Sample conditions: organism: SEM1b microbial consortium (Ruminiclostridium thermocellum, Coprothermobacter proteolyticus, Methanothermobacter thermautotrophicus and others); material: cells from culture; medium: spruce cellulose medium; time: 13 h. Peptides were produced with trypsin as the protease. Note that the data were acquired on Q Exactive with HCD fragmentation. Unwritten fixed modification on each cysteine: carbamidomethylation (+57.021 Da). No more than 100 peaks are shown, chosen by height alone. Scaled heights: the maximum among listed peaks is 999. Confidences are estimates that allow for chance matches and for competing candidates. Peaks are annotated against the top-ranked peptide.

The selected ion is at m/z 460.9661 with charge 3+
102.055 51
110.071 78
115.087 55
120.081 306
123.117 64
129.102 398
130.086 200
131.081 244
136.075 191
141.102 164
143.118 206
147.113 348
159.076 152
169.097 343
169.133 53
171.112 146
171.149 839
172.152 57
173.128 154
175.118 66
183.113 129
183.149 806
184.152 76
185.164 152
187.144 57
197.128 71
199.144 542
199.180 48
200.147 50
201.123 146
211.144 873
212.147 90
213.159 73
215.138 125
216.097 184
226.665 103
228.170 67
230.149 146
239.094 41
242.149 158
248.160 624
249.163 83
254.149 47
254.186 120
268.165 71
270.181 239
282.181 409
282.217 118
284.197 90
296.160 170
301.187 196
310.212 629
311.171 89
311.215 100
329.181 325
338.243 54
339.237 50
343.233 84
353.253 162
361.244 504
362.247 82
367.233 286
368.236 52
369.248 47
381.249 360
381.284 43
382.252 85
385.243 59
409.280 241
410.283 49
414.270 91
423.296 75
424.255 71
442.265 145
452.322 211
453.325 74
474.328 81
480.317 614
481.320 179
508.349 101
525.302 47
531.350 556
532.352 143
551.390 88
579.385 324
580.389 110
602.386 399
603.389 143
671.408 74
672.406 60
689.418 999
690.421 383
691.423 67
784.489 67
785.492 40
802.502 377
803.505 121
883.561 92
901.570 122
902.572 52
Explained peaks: 147.11 y1 +K | 248.16 y2 +T | 361.24 y3 +L | 474.33 y4 +I | 531.35 y5 +G | 602.39 y6 +A | 689.42 y7 +S | 802.50 y8 +L | 901.57 y9 +V | 199.14 b2 +VV | 270.18 b3 +A | 367.23 b4 +P | 480.32 b5 +I | 579.39 b6 +V | 129.10 y1-H2O | 130.09 y1-NH3 | 230.15 y2-H2O | 343.23 y3-H2O | 671.41 y7-H2O | 784.49 y8-H2O | 883.56 y9-H2O | 171.15 a2 | 339.24 a4 | 452.32 a5 | 551.39 a6 | 131.08 SA-CO internal | 141.10 AP-CO internal | 143.12 VA-CO internal | 159.08 SA internal | 169.10 AP internal | 171.11 VA internal | 173.13 LS-CO internal | 183.11 LS-H2O internal | 183.15 PI-CO internal | 185.16 IV-CO internal | 187.14 LT-CO internal | 197.13 LT-H2O internal | 201.12 LS internal | 211.14 PI internal | 213.16 IV internal | 215.14 LT internal | 216.10 SAG internal | 242.15 AGI internal | 268.17 VAP internal | 282.18 API internal | 284.20 GIL internal | 310.21 PIV internal | 329.18 LSAG internal | 381.25 VAPI internal | 385.24 GILT internal | 423.30 PIVL internal | 172.15 a2 13C | 184.15 PI-CO internal 13C | 200.15 b2 13C | 212.15 PI internal 13C | 249.16 y2 13C | 311.22 PIV internal 13C | 362.25 y3 13C | 368.24 b4 13C | 382.25 VAPI internal 13C | 453.33 a5 13C | 481.32 b5 13C | 532.35 y5 13C | 580.39 b6 13C | 603.39 y6 13C | 672.41 y7-H2O 13C | 690.42 y7 13C | 691.42 y7 13C2 | 785.49 y8-H2O 13C | 803.51 y8 13C | 902.57 y9 13C
Leading candidate: VVAPIVLSAGILTK
Confidence: very high
Formula: C65H117N15O17 | Calculated monoisotopic mass: 1379.8752 Da | Precursor error: +0.9 ppm | Species: Acetivibrio thermocellus | Observed mass: 1379.876 Da | Order taken from the database: none